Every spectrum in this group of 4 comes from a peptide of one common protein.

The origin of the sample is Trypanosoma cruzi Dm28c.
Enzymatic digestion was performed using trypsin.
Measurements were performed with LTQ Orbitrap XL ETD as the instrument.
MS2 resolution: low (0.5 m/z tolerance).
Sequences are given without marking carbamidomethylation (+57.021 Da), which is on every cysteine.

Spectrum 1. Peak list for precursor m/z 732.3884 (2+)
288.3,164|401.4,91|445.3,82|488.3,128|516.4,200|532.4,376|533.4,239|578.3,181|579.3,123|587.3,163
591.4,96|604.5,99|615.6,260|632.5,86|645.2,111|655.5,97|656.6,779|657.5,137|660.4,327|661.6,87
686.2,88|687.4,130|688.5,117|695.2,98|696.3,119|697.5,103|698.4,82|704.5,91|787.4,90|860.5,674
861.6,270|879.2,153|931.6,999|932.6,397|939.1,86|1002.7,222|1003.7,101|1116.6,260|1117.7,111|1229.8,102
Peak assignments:
288.3	y2 +LR
401.4	y3 +I
532.4	y4 +M
660.4	y5 +Q
860.5	y7 +EA
931.6	y8 +A
1002.7	y9 +A
1116.6	y10 +N
1229.8	y11 +L
615.6	y11^2
533.4	b5
604.5	b6 +A
445.3	b4-17
516.4	b5-17
587.3	b6-17
787.4	b8-17
661.6	y5 isotope
861.6	y7 isotope
1003.7	y9 isotope
1117.7	y10 isotope
Match: YALNAAEAQMILR
Probability: 99%

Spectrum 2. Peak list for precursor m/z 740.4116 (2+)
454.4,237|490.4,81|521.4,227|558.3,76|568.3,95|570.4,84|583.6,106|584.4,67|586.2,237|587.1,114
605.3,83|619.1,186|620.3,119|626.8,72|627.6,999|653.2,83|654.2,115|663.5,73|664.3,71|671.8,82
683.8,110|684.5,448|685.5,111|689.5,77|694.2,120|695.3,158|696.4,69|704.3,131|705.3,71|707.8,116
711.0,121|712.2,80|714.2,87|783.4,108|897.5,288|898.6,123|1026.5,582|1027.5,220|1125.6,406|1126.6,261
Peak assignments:
521.4	y5
684.5	y6 +Y
783.4	y7 +V
897.5	y8 +N
1026.5	y9 +E
1125.6	y10 +V
627.6	y11^2 +K
454.4	b4
583.6	b5 +E
685.5	y6 isotope
898.6	y8 isotope
1027.5	y9 isotope
1126.6	y10 isotope
Match: LLKVENVYTSTGR
Probability: 99%

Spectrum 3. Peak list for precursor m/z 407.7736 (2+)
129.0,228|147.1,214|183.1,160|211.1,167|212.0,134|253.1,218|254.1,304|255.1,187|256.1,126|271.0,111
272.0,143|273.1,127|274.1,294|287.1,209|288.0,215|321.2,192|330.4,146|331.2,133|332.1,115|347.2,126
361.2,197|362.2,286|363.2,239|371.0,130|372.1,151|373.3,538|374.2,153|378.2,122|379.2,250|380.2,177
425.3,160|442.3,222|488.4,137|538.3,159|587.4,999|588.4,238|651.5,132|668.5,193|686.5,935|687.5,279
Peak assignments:
147.1	y1 +K
373.3	y3 +LI
488.4	y4 +D
587.4	y5 +V
686.5	y6 +V
442.3	b4
668.5	b6 +LI
425.3	b4-17
538.3	b5-17
374.2	y3 isotope
588.4	y5 isotope
687.5	y6 isotope
Match: KVVDLIK
Probability: 98%

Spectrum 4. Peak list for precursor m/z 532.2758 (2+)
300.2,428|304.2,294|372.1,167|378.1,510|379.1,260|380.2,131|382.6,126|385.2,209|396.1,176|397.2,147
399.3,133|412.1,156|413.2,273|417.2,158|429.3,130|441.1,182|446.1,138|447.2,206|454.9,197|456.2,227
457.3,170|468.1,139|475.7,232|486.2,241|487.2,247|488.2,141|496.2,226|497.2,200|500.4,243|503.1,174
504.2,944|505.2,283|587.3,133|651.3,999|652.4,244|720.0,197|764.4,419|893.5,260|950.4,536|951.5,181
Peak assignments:
304.2	y2 +ER
417.2	y3 +I
504.2	y4 +S
651.3	y5 +M[Oxidation]
764.4	y6 +I
893.5	y7 +E
447.2	y7^2
950.4	y8 +G
300.2	b3 +IGE
413.2	b4 +I
399.3	y3-18
487.2	y4-17
385.2	a4
505.2	y4 isotope
652.4	y5 isotope
951.5	y8 isotope
Match: IGEIM[Oxidation]SIER
Probability: 99%

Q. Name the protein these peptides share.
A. 40S ribosomal protein S4 (rpS4-3, O62594).

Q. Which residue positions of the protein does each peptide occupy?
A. YALNAAEAQMILR (51-63), LLKVENVYTSTGR (120-132), KVVDLIK (165-171), IGEIMSIER (189-197).

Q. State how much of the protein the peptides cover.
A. The protein has 273 residues and they cover 42 of them (15%).